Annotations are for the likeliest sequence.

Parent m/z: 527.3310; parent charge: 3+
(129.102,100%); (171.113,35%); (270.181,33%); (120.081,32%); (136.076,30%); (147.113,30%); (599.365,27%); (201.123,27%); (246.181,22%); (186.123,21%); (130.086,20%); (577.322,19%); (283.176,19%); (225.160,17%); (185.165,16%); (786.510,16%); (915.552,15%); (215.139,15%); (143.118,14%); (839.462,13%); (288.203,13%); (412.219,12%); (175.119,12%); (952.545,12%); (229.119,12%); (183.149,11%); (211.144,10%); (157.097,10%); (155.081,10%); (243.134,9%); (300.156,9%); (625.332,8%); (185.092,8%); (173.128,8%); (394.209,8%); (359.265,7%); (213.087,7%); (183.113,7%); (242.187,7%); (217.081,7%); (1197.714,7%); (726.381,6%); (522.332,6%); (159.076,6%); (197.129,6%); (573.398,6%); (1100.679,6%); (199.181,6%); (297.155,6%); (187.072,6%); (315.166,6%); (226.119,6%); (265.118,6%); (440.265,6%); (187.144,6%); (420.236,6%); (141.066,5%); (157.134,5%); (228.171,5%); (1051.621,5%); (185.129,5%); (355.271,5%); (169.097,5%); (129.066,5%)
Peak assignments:
129.102 → y1-H2O
171.113 → b2
270.181 → b3
147.113 → y1
599.365 → y12++
246.181 → y2
130.086 → y1-NH3
283.176 → int. PGK
786.510 → y8
915.552 → y9
143.118 → a2
412.219 → int. PGKE
359.265 → y3
242.187 → a3
1197.714 → y12
522.332 → y10++
573.398 → y5
297.155 → int. GKE-H2O
315.166 → int. GKE
228.171 → y2-H2O
Ranking:
  IGVIPGKEGGVTLLVK [very strong]
Chemical formula: C73H130N18O20
Calculated mass: 1578.9709 Da
Mass error: +0.2 ppm
Matched intensity: 47%
Cleavages seen: 10 of 15
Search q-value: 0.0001
Order taken from the database: I1-G2, P5-G6, G9-V11, T12-L13

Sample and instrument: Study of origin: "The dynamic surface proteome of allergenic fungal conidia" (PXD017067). Digestion: trypsin. Acquired on Q Exactive.